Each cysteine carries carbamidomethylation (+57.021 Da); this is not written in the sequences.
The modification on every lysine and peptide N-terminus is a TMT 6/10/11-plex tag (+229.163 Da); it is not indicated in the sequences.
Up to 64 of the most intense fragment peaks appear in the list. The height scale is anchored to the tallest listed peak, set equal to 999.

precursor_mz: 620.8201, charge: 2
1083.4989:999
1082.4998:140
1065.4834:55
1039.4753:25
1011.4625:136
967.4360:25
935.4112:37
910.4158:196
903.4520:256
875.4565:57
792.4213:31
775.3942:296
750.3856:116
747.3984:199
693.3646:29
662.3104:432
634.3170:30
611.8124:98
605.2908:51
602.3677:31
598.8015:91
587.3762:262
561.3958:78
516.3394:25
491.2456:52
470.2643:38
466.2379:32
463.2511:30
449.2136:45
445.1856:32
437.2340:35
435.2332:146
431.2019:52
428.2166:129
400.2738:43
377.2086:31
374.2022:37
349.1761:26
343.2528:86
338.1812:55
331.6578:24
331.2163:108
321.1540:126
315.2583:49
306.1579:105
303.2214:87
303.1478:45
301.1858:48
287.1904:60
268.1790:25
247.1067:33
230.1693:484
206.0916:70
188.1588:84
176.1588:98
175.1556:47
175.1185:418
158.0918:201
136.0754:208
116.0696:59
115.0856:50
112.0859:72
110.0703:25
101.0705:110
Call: TCGGGIQYR, 0.99
Modifications: only the fixed ones
Calculated mass: 1239.6233 Da
Precursor error: +1.9 ppm
From protein: Uncharacterized protein (NEMVEDRAFT_v1g126293, A7SPR4)
Protein positions: 73-81
Organism: Nematostella vectensis
Interpreted peaks:
immonium Q: 101.07
immonium R-NH3: 112.09
immonium Y: 136.08
y1-NH3: 158.09
y1: 175.12
intact tag: 230.17
a1: 303.22
y2-NH3: 321.15
b1: 331.22
y2: 338.18
y3-NH3: 449.21
a2: 463.25
y3: 466.24
b2: 491.25
b4: 605.29
precursor-H2O^2: 611.81
a5: 634.32
b5: 662.31
y6: 693.36
a6: 747.40
y7: 750.39
b6: 775.39
a7: 875.46
b7: 903.45
y8: 910.42

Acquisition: Organism(s): Nematostella vectensis. The sample: material: decellularized mesoglea (extracellular matrix). enzyme=trypsin. Data acquired on Q Exactive.